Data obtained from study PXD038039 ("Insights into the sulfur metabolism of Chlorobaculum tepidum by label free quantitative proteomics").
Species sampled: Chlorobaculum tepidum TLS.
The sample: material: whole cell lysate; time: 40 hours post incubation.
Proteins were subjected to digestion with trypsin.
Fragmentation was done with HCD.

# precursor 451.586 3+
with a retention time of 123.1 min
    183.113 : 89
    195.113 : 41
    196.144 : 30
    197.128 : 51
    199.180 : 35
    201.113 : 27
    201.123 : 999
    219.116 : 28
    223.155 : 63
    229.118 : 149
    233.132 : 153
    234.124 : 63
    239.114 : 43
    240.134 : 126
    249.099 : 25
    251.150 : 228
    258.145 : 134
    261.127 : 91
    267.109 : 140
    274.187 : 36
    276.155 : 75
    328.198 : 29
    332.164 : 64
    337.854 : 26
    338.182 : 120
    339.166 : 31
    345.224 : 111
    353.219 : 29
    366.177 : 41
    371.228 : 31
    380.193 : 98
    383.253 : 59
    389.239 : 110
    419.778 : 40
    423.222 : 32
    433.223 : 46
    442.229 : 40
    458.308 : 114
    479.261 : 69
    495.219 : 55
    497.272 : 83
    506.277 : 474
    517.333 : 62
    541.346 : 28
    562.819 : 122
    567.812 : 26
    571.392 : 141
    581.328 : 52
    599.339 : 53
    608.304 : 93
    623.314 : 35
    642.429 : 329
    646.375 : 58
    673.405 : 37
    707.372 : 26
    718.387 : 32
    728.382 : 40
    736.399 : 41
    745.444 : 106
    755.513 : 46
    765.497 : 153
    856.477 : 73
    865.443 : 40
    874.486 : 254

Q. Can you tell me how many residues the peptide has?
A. Peptide length = 11 residues.

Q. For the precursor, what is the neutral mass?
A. 1351.736 Da, from (m/z − 1.00728) × 3.

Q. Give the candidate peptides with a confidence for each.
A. DLIHEVEKLEK
Assignment confidence: 99%

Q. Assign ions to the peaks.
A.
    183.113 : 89 ?
    195.113 : 41 ?
    196.144 : 30 ?
    197.128 : 51 ?
    199.180 : 35 ?
    201.113 : 27 ?
    201.123 : 999 a_2
    219.116 : 28 ?
    223.155 : 63 int. IH-CO
    229.118 : 149 b_2
    233.132 : 153 ?
    234.124 : 63 ?
    239.114 : 43 int. HE-CO
    240.134 : 126 b_4(2+)
    249.099 : 25 int. HE-H2O
    251.150 : 228 int. IH
    258.145 : 134 y_2-H2O
    261.127 : 91 ?
    267.109 : 140 int. HE
    274.187 : 36 ?
    276.155 : 75 y_2
    328.198 : 29 ?
    332.164 : 64 ?
    337.854 : 26 y_8(3+)
    338.182 : 120 ?
    339.166 : 31 ?
    345.224 : 111 ?
    353.219 : 29 ?
    366.177 : 41 int. HEV
    371.228 : 31 y_3-H2O
    380.193 : 98 int. IHE
    383.253 : 59 ?
    389.239 : 110 y_3
    419.778 : 40 ?
    423.222 : 32 ?
    433.223 : 46 ?
    442.229 : 40 ?
    458.308 : 114 ?
    479.261 : 69 b_4
    495.219 : 55 int. HEVE
    497.272 : 83 y_8-H2O(2+)
    506.277 : 474 y_8(2+)
    517.333 : 62 y_4
    541.346 : 28 ?
    562.819 : 122 y_9(2+)
    567.812 : 26 ?
    571.392 : 141 ?
    581.328 : 52 ?
    599.339 : 53 ?
    608.304 : 93 b_5
    623.314 : 35 ?
    642.429 : 329 ?
    646.375 : 58 y_5
    673.405 : 37 ?
    707.372 : 26 b_6
    718.387 : 32 ?
    728.382 : 40 ?
    736.399 : 41 ?
    745.444 : 106 y_6
    755.513 : 46 ?
    765.497 : 153 ?
    856.477 : 73 y_7-H2O
    865.443 : 40 ?
    874.486 : 254 y_7